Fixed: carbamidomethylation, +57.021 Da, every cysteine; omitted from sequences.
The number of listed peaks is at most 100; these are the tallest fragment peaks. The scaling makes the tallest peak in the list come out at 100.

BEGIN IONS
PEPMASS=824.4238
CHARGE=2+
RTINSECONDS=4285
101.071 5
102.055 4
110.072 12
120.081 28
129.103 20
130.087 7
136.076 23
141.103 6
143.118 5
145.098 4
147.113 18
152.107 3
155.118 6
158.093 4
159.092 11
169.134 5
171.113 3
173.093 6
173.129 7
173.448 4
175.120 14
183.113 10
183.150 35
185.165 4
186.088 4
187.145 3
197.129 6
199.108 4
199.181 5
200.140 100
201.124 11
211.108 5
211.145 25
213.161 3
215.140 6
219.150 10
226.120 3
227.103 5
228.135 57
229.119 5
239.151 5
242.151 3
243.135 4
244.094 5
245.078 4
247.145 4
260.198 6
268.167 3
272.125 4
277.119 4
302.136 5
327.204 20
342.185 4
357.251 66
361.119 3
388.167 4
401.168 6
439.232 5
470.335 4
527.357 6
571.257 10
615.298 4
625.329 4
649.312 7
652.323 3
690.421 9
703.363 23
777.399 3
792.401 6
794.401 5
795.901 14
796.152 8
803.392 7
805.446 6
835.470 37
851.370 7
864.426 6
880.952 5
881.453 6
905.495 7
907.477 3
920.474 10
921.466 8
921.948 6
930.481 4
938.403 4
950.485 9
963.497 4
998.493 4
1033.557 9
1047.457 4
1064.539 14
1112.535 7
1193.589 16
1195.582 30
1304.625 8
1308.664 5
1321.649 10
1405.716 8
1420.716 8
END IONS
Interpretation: NIVQCLDDYGIPLK (very high)
Mods: only the fixed ones
Error: -0.5 ppm
Intensity explained: 43%
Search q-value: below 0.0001
Measured neutral mass: 1646.833 Da
Matched peaks:
- 101.071: imm. Q
- 129.103: y1-H2O+
- 130.087: y1-NH3+
- 136.076: imm. Y
- 147.113: y1+
- 200.140: a2+
- 211.108: b2-NH3+
- 228.135: b2+
- 260.198: y2+
- 268.167: internal GIP
- 327.204: b3+
- 357.251: y3+
- 388.167: internal VQC
- 470.335: y4+
- 527.357: y5+
- 615.298: b5+
- 652.323: y11-H2O++
- 690.421: y6+
- 805.446: y7+
- 920.474: y8+
- 1033.557: y9+
- 1193.589: y10+
- 1304.625: y11-NH3+
- 1321.649: y11+
- 1420.716: y12+

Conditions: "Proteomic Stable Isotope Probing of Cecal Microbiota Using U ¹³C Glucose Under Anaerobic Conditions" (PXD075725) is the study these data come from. Conditions of this sample: organism: mouse cecal microbiota; treatment: 100% U-13C glucose labelling; medium: deoxygenated M9 medium with 0.3 g/L sodium thioglycolate; setting: anaerobic incubation. Protease for the digest: trypsin. Precursors were fragmented using HCD; instrument: Orbitrap Fusion Lumos.